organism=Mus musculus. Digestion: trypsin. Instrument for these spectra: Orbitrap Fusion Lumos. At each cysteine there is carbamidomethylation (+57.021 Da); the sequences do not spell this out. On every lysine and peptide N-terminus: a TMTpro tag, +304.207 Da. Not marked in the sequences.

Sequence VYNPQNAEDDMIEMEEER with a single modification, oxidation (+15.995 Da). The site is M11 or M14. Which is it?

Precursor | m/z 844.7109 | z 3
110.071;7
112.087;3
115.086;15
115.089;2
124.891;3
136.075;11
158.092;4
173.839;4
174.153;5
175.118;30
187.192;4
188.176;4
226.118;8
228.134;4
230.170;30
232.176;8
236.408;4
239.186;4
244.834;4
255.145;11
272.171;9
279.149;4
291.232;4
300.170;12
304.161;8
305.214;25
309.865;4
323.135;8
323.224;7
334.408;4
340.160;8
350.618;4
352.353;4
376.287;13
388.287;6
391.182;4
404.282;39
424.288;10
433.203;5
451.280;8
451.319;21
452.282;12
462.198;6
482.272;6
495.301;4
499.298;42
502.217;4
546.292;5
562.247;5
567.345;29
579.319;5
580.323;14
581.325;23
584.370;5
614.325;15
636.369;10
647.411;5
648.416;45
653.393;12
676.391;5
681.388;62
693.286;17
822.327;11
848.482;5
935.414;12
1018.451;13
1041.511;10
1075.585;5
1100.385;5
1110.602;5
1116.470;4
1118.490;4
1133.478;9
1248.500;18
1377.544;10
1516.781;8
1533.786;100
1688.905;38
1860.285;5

Fits M11, not M14: y5 at 693.286, y6 at 822.327 and y7 at 935.414. The peptide is VYNPQNAEDDM(ox)IEMEEER, with the modification on M11.

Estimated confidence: confident, 99%
Peak annotations: imm. R-NH3 at 112.087, imm. Y at 136.075, y1-NH3 at 158.092, y1 at 175.118, y2 at 304.161, whole tag at 305.214, int(NPQ) at 340.160, a1 at 376.287, b1 at 404.282, y3 at 433.203, y4 at 562.247, b2 at 567.345, a3 at 653.393, b3 at 681.388, y5 at 693.286, y6 at 822.327, y7 at 935.414, y8-CH4SO at 1018.451, y9-CH4SO at 1133.478, y10-CH4SO at 1248.500, y11-CH4SO at 1377.544